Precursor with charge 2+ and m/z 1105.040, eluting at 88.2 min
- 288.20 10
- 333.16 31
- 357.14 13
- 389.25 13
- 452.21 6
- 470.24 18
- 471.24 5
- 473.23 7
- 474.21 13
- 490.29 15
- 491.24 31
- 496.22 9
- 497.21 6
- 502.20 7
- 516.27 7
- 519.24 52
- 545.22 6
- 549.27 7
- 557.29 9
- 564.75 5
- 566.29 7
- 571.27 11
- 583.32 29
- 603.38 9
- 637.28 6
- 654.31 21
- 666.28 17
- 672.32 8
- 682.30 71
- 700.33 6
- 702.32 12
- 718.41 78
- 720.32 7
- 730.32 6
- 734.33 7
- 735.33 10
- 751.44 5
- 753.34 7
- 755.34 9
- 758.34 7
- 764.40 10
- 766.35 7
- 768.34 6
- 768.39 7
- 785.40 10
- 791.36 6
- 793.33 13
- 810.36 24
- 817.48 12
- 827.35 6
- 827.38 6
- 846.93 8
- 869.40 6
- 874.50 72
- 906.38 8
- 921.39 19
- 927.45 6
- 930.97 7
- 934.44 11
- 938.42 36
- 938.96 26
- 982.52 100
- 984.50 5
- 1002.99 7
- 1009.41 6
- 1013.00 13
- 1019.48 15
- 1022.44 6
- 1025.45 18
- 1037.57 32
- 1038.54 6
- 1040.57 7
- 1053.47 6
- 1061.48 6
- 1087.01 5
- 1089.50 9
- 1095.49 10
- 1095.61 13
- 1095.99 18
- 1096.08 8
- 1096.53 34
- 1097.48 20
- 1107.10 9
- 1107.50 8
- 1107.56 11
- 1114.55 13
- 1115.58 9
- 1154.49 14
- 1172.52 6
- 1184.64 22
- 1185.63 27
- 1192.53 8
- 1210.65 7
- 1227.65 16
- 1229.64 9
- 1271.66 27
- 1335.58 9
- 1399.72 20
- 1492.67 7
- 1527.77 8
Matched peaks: 718.41 y6, 874.50 y8, 682.30 b5, 519.24 b4, 938.42 b7, 1096.53 precursor-NH3++, 1037.57 y9, 333.16 b3, 491.24 a4, 1271.66 y11, 1185.63 y10 13C, 938.96 y15++, 810.36 b6, 1184.64 y10, 654.31 a5, 1399.72 y12, 921.39 b7-NH3, 1025.45 b8, 490.29 y4, 1154.49 b9-H2O, 793.33 b6-NH3, 389.25 y3, 817.48 y7, 288.20 y2, 764.40 y13++, 1335.58 b10, 603.38 y5, 1527.77 y13, 502.20 b4-NH3, 1172.52 b9
Potential peptides:
- ANFWYQQSFYGVDLTTLR - 99%
Chemical formula: C104H145N25O29; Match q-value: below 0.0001; Measured neutral mass: 2208.065 Da

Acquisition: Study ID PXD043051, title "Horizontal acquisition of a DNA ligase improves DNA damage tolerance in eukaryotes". The sample material stems from Adineta vaga. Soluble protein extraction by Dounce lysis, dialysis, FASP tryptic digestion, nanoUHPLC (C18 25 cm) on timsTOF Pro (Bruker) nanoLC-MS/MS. The sample: material: whole animal soluble protein extract. Protease used: trypsin. Instrument: timsTOF Pro.